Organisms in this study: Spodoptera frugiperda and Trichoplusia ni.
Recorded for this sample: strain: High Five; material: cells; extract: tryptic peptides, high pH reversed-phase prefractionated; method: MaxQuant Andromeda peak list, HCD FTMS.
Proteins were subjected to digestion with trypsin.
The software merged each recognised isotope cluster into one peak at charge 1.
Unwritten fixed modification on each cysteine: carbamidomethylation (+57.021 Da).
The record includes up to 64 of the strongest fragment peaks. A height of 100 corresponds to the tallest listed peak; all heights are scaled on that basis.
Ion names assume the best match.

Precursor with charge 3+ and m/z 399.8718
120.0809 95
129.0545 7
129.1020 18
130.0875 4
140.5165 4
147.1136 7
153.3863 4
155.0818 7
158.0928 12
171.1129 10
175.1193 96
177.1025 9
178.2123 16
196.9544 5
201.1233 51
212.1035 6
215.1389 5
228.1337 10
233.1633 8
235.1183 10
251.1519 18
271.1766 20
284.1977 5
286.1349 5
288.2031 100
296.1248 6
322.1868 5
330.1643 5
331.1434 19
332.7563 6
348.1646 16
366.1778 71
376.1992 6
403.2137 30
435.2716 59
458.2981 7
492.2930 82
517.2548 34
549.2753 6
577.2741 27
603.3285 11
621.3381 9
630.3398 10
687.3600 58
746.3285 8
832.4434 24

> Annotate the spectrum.
y1 +R = 175.1193, y2 +I = 288.2031, y3 +F = 435.2716, y4 +G = 492.2930, y5 +E = 621.3381, b3 +DIH = 366.1778, b5 +PN = 577.2741, y1-NH3 = 158.0928, y2-NH3 = 271.1766, y5-H2O = 603.3285, b3-H2O = 348.1646, a2 = 201.1233, a5 = 549.2753, internal PN = 212.1035, internal HP = 235.1183, internal IH = 251.1519, imm(F) = 120.0809

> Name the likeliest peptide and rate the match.
DIHPNEGFIR
Probability correct: 99%

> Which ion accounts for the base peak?
The peak at m/z 288.2031 belongs to y2, i.e. the last 2 residues (IR), charge 1+.

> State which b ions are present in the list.
b3 and b5.

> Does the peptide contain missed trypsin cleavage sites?
Count: 0.

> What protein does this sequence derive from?
Dual specificity protein phosphatase (LOC118272729, A0A9R0D9B8, Spodoptera frugiperda), residues 208 to 217; it is shared, with other genes numbering 1.